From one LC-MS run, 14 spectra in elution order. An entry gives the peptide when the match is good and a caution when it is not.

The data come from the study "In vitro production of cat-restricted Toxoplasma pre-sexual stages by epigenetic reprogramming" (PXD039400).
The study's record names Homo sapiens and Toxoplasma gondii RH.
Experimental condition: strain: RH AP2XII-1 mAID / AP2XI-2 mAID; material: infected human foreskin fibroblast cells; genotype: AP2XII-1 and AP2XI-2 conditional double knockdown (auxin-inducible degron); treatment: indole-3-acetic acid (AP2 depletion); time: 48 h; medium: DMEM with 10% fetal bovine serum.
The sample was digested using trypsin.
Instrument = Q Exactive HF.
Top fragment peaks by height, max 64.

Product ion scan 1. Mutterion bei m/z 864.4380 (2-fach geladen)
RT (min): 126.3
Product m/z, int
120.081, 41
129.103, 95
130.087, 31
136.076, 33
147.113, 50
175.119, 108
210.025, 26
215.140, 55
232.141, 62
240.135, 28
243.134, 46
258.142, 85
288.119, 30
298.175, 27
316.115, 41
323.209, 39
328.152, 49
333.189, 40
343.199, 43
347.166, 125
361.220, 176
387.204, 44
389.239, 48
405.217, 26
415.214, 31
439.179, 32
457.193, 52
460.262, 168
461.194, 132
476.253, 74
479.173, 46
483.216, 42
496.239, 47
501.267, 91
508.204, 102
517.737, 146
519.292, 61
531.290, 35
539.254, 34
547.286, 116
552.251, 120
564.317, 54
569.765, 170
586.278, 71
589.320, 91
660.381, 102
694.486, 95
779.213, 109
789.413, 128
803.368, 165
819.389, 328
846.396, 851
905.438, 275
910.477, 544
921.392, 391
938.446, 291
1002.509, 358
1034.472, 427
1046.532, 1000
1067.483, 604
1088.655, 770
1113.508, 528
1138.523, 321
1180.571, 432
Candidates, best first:
* KFEAALEAYDEAIEK via the M+1 peak [99%]
Modifications: none; Measured neutral mass: 1726.861 Da (M+1 peak)
Marked peaks: 1067.483 is y9, 1180.571 is y10, 1138.523 is b10, 938.446 is y8, 569.765 is b10^2, 789.413 is b7, 547.286 is b5, 660.381 is b6, 129.103 is y1-H2O, 589.320 is y5, 258.142 is y2-H2O, 476.253 is b4, 519.292 is a5, 147.113 is y1, 389.239 is y3, 479.173 is internal EAYD, 387.204 is b3-H2O, 120.081 is Imm-F, 316.115 is internal DEA, 136.076 is Imm-Y, 130.087 is y1-NH3, 405.217 is b3

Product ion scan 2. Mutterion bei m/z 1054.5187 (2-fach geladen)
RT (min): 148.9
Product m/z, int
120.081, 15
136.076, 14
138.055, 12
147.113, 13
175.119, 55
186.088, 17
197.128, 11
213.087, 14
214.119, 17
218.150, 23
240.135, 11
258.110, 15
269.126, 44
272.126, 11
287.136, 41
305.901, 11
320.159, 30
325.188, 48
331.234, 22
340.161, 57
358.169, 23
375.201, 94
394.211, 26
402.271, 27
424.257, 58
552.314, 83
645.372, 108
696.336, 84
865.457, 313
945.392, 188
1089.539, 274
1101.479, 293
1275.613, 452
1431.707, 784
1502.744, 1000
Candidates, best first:
* GQTAFVAGVADSHGYGWAIAK via the M+2 peak [90%]
Modifications: none; Measured neutral mass: 2107.023 Da (M+2 peak)
Marked peaks: 1502.744 is y15, 1431.707 is y14, 1275.613 is y12, 865.457 is y8, 1089.539 is y10, 645.372 is y6, 375.201 is internal FVAG, 340.161 is b4-H2O, 269.126 is b3-H2O, 287.136 is b3, 320.159 is internal TAF, 402.271 is y4, 358.169 is b4, 218.150 is y2, 331.234 is y3, 186.088 is b2, 120.081 is Imm-F, 136.076 is Imm-Y, 147.113 is y1

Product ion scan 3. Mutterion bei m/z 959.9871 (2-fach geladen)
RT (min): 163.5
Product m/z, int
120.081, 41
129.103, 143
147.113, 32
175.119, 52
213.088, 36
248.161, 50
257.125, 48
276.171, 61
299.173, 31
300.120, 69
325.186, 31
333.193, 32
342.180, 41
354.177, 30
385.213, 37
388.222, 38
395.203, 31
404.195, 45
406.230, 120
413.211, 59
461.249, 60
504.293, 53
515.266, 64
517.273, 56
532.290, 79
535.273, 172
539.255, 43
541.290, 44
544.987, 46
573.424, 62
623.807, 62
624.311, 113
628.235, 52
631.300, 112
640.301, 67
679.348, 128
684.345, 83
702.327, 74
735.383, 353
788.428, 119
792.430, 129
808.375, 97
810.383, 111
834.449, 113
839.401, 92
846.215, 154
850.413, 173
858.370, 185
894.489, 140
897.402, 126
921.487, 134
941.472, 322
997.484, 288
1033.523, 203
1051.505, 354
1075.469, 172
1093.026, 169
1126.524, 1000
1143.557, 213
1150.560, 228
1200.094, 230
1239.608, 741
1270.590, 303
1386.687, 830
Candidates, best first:
* FKGQAFIEFDSIESATK via the M+1 peak [99%]
Modifications: none; Measured neutral mass: 1917.960 Da (M+1 peak)
Marked peaks: 1126.524 is y10, 1386.687 is y12, 1239.608 is y11, 1051.505 is b9-NH3, 735.383 is y7, 1270.590 is b11, 997.484 is y9, 850.413 is y8, 535.273 is y5, 129.103 is y1-H2O, 921.487 is b8, 792.430 is b7, 679.348 is b6, 406.230 is y4, 532.290 is b5, 515.266 is b5-NH3, 276.171 is b2, 461.249 is b4, 504.293 is a5, 248.161 is y2, 257.125 is internal GQA, 404.195 is internal GQAF, 120.081 is Imm-F, 388.222 is y4-H2O, 147.113 is y1, 333.193 is b3

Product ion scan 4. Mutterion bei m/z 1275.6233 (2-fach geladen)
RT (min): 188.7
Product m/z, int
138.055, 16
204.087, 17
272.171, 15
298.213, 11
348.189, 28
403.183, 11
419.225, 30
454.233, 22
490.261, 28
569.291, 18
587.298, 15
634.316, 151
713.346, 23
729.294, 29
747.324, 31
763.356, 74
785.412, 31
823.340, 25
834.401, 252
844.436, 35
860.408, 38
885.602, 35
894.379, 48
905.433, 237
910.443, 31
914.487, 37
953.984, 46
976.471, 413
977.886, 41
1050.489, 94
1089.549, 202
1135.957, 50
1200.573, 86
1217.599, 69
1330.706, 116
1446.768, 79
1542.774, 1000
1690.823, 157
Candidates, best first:
* LALSSDGSEFPDLQIAAAEGSAAGGSK via the M+1 peak [99%]
Modifications: none; Measured neutral mass: 2549.232 Da (M+1 peak)
Marked peaks: 1542.774 is y17, 976.471 is y12, 834.401 is y10, 905.433 is y11, 1089.549 is y13, 634.316 is y8, 1330.706 is y15, 1200.573 is y14-NH3, 763.356 is y9, 1217.599 is y14, 860.408 is b9, 419.225 is y5, 348.189 is y4, 490.261 is y6, 713.346 is b8-H2O, 454.233 is internal PDLQ, 569.291 is b6-H2O, 587.298 is b6, 298.213 is b3, 403.183 is internal LSSD

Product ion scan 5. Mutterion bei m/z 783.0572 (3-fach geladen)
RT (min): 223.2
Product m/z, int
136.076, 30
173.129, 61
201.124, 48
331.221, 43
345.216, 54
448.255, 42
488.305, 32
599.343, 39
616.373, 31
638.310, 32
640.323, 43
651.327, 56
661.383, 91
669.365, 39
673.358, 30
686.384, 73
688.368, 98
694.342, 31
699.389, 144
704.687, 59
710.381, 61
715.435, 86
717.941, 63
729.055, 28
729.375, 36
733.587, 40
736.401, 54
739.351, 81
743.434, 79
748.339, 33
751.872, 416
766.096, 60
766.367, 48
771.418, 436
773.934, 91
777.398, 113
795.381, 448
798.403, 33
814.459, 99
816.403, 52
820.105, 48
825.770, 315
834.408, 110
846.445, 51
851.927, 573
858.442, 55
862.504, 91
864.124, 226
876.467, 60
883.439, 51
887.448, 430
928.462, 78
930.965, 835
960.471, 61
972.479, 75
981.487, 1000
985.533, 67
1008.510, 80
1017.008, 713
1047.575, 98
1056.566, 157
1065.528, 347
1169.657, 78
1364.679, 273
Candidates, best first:
* GASPATSALSPELSAAMDELDRR via the M+2 peak [90%]
Modifications: none; Measured neutral mass: 2346.150 Da (M+2 peak)
Marked peaks: 981.487 is y18^2, 930.965 is y17^2, 1017.008 is y19^2, 851.927 is y15^2, 795.381 is y14^2, 887.448 is y16^2, 751.872 is y13^2, 1065.528 is y20^2, 688.368 is y5, 972.479 is y18-H2O^2, 173.129 is internal LS-CO, 201.124 is internal LS, 331.221 is y2, 694.342 is y12-H2O^2

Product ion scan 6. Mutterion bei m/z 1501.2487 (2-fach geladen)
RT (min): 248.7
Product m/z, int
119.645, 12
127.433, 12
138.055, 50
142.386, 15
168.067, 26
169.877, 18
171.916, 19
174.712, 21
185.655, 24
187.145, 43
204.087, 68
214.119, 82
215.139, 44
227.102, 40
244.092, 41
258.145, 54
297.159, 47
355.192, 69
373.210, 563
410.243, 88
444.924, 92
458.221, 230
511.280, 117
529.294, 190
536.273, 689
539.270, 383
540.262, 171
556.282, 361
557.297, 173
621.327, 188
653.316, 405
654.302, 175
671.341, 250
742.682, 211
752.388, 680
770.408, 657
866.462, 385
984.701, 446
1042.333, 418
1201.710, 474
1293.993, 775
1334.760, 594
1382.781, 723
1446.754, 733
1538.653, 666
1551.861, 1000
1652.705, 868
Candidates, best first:
* TIENVNVIISTYNDELM[Oxidation]GDVQVYPEK via the M+2 peak [85%]
* none of these [15%]
Modifications: oxidation on M17; Measured neutral mass: 3000.483 Da (M+2 peak)
Marked peaks: 536.273 is y4, 752.388 is b7-H2O, 770.408 is b7, 373.210 is y3, 866.462 is b8-NH3, 671.341 is b6, 458.221 is b4, 557.297 is b5, 540.262 is b5-NH3, 258.145 is y2-H2O, 215.139 is b2, 187.145 is a2

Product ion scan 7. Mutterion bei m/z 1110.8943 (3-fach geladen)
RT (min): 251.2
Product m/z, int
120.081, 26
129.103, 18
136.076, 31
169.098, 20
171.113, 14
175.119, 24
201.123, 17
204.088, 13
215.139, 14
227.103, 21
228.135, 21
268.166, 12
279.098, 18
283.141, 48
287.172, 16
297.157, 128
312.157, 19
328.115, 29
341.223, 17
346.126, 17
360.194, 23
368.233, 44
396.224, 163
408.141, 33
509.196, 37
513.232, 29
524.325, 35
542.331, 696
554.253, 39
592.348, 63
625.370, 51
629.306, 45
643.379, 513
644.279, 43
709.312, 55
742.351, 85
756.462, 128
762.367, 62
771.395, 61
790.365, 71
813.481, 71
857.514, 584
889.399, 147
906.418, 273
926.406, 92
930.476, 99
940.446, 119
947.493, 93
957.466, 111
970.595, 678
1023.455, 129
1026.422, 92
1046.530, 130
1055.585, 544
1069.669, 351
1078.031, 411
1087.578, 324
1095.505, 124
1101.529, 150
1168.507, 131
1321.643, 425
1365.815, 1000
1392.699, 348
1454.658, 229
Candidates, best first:
* VYSNNTNLDFSTVYDETPAQVITLTPGQLK via the M+2 peak [85%]
* none of these [15%]
Modifications: none; Measured neutral mass: 3329.661 Da (M+2 peak)
Marked peaks: 1365.815 is y13, 542.331 is y5, 970.595 is y9, 857.514 is y8, 643.379 is y6, 1069.669 is y10, 396.224 is internal PAQV, 889.399 is b8-NH3, 297.157 is internal PAQ, 756.462 is y7, 625.370 is y6-H2O, 283.141 is internal PGQ, 408.141 is internal YDE, 136.076 is Imm-Y, 328.115 is internal DET-H2O, 120.081 is Imm-F, 228.135 is internal NL, 169.098 is internal PA, 279.098 is internal YD, 129.103 is y1-H2O, 346.126 is internal DET, 201.123 is internal TV, 215.139 is internal IT

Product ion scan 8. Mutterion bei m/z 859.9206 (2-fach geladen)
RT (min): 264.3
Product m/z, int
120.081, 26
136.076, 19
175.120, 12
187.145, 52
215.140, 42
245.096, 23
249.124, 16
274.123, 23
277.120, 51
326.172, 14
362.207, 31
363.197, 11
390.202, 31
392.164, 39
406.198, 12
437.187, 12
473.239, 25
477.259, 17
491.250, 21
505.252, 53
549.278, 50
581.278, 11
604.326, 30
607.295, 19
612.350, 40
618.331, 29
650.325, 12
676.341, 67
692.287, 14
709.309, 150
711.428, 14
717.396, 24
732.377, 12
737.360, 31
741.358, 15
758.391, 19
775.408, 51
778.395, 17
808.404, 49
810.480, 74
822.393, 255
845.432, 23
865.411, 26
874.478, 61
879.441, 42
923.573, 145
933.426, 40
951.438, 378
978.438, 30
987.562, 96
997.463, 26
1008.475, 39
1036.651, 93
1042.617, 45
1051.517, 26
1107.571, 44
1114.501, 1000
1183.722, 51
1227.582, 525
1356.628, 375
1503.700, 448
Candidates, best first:
* TLFELYELC[Carbamidomethyl]WTSR via the M+1 peak [99%]
Modifications: carbamidomethylation on C9; Measured neutral mass: 1717.827 Da (M+1 peak)
Marked peaks: 1114.501 is y8, 1227.582 is y9, 1503.700 is y11, 951.438 is y7, 1356.628 is y10, 822.393 is y6, 709.309 is y5, 187.145 is a2, 277.120 is internal FE, 549.278 is y4, 215.140 is b2, 933.426 is y7-H2O, 362.207 is b3, 390.202 is internal LFE, 604.326 is b5, 120.081 is Imm-F, 473.239 is b4-H2O, 274.123 is internal LC[Carbamidomethyl], 491.250 is b4, 136.076 is Imm-Y, 249.124 is internal FE-CO, 692.287 is y5-NH3, 175.120 is y1, 406.198 is internal ELY, 363.197 is y3

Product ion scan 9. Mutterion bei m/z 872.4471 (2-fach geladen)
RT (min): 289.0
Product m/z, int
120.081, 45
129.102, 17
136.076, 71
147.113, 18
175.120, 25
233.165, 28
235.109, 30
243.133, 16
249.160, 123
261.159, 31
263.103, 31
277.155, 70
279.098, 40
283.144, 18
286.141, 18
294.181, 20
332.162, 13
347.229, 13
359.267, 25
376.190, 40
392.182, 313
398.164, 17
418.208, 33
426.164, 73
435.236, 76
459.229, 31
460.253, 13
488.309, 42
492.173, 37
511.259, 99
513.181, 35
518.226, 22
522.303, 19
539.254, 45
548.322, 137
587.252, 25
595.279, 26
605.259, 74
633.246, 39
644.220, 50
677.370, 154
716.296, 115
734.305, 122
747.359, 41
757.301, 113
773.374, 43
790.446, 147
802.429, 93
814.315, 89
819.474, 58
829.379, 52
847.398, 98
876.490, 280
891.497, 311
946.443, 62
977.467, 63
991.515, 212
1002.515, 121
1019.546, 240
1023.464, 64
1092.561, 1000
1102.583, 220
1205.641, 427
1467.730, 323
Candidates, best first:
* LYDFITDGW[Dioxidation]LELVK [85%]
* none of these [15%]
Modifications: dioxidation on W9; Measured neutral mass: 1742.880 Da
Marked peaks: 1092.561 is y9, 1205.641 is y10, 1467.730 is y12, 392.182 is b3, 876.490 is y7, 991.515 is y8, 249.160 is a2, 511.259 is a4, 802.429 is y6-NH3, 136.076 is Imm-Y, 277.155 is b2, 819.474 is y6, 120.081 is Imm-F, 539.254 is b4, 488.309 is y4, 376.190 is internal DFI, 279.098 is internal YD, 492.173 is internal TDGW[Dioxidation], 261.159 is internal FI, 263.103 is internal DF, 235.109 is internal DF-CO, 233.165 is internal FI-CO, 359.267 is y3, 518.226 is internal GW[Dioxidation]LE, 147.113 is y1, 129.102 is y1-H2O, 243.133 is internal LE, 332.162 is internal W[Dioxidation]L

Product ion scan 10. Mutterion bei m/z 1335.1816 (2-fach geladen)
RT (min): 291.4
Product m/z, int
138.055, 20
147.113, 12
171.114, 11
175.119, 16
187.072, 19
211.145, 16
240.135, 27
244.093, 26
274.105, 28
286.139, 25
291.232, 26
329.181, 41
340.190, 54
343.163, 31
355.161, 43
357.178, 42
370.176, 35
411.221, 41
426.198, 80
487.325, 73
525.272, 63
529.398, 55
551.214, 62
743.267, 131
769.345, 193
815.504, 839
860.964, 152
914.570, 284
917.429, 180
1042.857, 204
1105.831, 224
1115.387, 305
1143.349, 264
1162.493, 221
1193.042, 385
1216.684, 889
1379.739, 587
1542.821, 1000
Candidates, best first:
* AVGESVENPLEYYSTNVGGTLNLLK via the M+2 peak [75%]
* AVGESVEN[Deamidated]PLEYYSTNVGGTLNLLK via the M+1 peak [15%]
Measured neutral mass: 2668.349 Da (M+2 peak)
Marked peaks, taking the likeliest candidate: 1542.821 is y14, 1216.684 is y12, 815.504 is y8, 1379.739 is y13, 914.570 is y9, 769.345 is b8-NH3, 426.198 is b5-H2O, 487.325 is y4, 525.272 is b6-H2O, 340.190 is internal PLE, 357.178 is b4, 329.181 is a4, 343.163 is internal VEN, 274.105 is internal GES, 244.093 is internal EN, 286.139 is internal VGE, 187.072 is internal GE, 211.145 is internal PL, 147.113 is y1, 171.114 is b2

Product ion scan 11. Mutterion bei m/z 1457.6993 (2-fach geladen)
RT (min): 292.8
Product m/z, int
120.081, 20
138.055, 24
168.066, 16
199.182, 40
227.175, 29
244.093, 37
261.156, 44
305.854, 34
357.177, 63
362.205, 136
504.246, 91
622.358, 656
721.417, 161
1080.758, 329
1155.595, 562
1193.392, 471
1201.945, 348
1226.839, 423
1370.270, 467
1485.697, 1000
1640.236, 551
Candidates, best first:
* IIENFDAGYEYLTNDGTEFVFLTNK via the M+1 peak [85%]
* none of these [15%]
Modifications: none; Measured neutral mass: 2913.384 Da (M+1 peak)
Marked peaks: 1485.697 is y13, 622.358 is y5, 1155.595 is y10, 721.417 is y6, 362.205 is y3, 504.246 is internal IENF, 357.177 is internal IEN, 261.156 is y2, 199.182 is a2, 244.093 is internal EN, 227.175 is b2, 120.081 is Imm-F

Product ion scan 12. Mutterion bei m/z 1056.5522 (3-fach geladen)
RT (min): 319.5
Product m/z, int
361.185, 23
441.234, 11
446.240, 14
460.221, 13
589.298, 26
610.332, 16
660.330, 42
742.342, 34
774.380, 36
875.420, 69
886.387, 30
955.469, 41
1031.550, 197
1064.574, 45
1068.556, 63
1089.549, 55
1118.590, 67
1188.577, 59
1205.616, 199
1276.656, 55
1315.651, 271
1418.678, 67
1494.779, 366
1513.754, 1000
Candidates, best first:
* LLLEGGDLAGEEELTLPTPETLTNALDGER via the M+1 peak [90%]
Modifications: none; Measured neutral mass: 3166.635 Da (M+1 peak)
Marked peaks: 1513.754 is y14, 1315.651 is y12, 875.420 is y8, 1068.556 is b11, 1089.549 is y10, 660.330 is y6, 774.380 is y7, 589.298 is y5, 361.185 is y3, 441.234 is internal PETL

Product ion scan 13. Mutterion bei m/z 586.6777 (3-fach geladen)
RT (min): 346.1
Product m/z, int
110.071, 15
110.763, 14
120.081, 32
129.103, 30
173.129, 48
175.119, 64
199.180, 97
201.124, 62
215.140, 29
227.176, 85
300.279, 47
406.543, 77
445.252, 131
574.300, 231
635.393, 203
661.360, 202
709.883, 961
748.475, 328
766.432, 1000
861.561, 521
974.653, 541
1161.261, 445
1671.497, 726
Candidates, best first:
* LLLPLSVVEVVEAQAR plus a sodium ion in place of a proton (+21.982 Da), site not determined [40%]
* none of these [60%]
Measured neutral mass: 1757.011 Da
Marked peaks: 766.432 is y14^2, 709.883 is y13^2, 574.300 is y5, 661.360 is y12^2, 445.252 is y4, 199.180 is a2, 227.176 is b2, 175.119 is y1, 201.124 is internal LS, 173.129 is internal LS-CO

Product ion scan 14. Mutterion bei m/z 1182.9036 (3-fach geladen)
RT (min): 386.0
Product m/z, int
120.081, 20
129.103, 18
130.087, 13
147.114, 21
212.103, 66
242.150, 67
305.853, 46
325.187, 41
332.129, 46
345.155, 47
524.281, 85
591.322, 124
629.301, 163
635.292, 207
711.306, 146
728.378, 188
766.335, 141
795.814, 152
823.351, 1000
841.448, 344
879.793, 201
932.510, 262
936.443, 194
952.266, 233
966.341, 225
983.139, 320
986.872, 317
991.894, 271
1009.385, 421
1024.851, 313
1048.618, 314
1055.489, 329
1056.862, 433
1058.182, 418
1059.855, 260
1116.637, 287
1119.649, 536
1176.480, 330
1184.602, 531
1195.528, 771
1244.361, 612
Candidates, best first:
* LQVQC[Carbamidomethyl]VILDDVVNTN[Deamidated]ALVDEIEEIGMTEEEK [40%]
* LQVQC[Carbamidomethyl]VILDDVVN[Deamidated]TNALVDEIEEIGMTEEEK [35%]
* LQVQC[Carbamidomethyl]VILDDVVNTNALVDEIEEIGMTEEEK via the M+1 peak [10%]
Measured neutral mass: 3545.689 Da
Marked peaks, taking the likeliest candidate: 823.351 is y7, 1184.602 is b10, 841.448 is b7, 635.292 is y5, 936.443 is y8, 728.378 is b6, 629.301 is b5, 766.335 is y6, 242.150 is b2, 147.114 is y1, 129.103 is y1-H2O, 130.087 is y1-NH3